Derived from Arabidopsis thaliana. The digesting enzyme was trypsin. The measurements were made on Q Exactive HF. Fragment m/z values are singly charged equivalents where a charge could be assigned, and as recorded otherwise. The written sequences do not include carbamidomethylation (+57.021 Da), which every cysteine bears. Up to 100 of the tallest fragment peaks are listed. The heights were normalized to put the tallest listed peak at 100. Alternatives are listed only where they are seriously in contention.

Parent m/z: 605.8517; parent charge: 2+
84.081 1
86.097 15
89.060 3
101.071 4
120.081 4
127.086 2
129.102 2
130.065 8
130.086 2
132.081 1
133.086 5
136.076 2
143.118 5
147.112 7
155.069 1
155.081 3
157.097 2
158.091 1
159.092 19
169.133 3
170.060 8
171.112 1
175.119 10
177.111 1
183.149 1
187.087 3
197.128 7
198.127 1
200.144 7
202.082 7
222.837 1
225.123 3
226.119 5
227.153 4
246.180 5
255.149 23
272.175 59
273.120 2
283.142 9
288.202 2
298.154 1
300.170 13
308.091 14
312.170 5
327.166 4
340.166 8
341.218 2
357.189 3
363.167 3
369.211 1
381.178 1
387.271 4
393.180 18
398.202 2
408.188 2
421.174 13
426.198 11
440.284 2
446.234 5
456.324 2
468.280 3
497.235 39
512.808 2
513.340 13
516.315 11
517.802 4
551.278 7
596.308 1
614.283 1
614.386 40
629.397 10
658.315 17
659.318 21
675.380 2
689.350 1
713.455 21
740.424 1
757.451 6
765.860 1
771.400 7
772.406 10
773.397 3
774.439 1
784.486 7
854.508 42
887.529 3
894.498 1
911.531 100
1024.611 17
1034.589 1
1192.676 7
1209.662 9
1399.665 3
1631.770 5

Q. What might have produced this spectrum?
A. WLGPQIEVIR
Confidence: high, 99%
Also possible: none

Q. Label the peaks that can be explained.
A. 86.10 [imm(L/I)]; 101.07 [imm(Q)]; 127.09 [GP-CO internal]; 143.12 [LG-CO internal]; 155.08 [GP internal]; 158.09 [y1-NH3]; 159.09 [imm(W)]; 171.11 [LG internal]; 175.12 [y1]; 226.12 [PQ internal]; 272.18 [a2]; 283.14 [GPQ internal]; 288.20 [y2]; 300.17 [b2]; 357.19 [b3]; 387.27 [y3]; 512.81 [y9++]; 516.32 [y4]; 629.40 [y5]; 740.42 [y6-NH3]; 757.45 [y6]; 854.51 [y7]; 894.50 [y8-NH3]; 911.53 [y8]; 1024.61 [y9]

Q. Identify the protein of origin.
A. Phenylalanine ammonia-lyase 4 (PAL4, Q9SS45), residues 350 to 359 (other genes whose proteins hold it: 9).

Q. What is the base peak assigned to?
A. m/z 911.531, ion y8, the last 8 residues (GPQIEVIR), charge 1+.

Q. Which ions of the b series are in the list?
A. b2 and b3.

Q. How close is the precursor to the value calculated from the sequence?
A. Taking 605.8508 as the calculated m/z, the error equals +1.5 ppm.